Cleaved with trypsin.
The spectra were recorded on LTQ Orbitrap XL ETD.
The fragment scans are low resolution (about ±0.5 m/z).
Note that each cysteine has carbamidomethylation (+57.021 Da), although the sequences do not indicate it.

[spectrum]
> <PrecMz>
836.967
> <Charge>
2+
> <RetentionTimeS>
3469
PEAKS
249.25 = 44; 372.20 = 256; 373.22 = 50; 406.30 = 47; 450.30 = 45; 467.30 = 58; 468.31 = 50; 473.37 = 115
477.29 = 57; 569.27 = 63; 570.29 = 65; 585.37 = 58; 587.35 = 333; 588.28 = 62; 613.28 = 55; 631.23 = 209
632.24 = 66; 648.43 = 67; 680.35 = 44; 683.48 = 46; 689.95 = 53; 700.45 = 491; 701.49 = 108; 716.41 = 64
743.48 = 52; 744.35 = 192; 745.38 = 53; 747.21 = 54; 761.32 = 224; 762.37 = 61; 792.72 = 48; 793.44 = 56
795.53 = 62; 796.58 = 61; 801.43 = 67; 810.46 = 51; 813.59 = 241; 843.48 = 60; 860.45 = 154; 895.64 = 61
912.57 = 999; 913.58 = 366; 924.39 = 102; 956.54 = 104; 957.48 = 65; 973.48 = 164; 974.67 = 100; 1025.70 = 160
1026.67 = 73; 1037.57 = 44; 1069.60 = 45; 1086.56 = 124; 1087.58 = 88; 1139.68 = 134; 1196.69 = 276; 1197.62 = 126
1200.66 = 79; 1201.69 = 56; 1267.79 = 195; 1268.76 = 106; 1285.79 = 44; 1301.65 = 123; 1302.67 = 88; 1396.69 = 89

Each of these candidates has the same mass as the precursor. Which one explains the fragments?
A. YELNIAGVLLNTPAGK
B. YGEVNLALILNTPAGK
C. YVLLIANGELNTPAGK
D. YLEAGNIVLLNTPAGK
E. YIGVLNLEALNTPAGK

D; YLEAGNIVLLNTPAGK. The number of matched b and y ions is 14 for A, 12 for B, 8 for C, 21 for D and 10 for E.

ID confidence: 99%
Assignments:
372.20: y4
473.37: y5
587.35: y6
700.45: y7
813.59: y8
912.57: y9
1025.70: y10
1139.68: y11
1196.69: y12
1267.79: y13
1396.69: y14
406.30: b3
477.29: b4
648.43: b6
761.32: b7
860.45: b8
973.48: b9
1086.56: b10
1200.66: b11
1301.65: b12
569.27: y6-H2O
683.48: y7-NH3
795.53: y8-H2O
895.64: y9-NH3
631.23: b6-NH3
743.48: b7-H2O
744.35: b7-NH3
843.48: b8-NH3
956.54: b9-NH3
1069.60: b10-NH3
249.25: a2
373.22: y4 isotope
588.28: y6 isotope
632.24: b6-NH3 isotope
701.49: y7 isotope
745.38: b7-NH3 isotope
762.37: b7 isotope
913.58: y9 isotope
957.48: b9-NH3 isotope
974.67: b9 isotope
1026.67: y10 isotope
1087.58: b10 isotope
1197.62: y12 isotope
1201.69: b11 isotope
1268.76: y13 isotope
1302.67: b12 isotope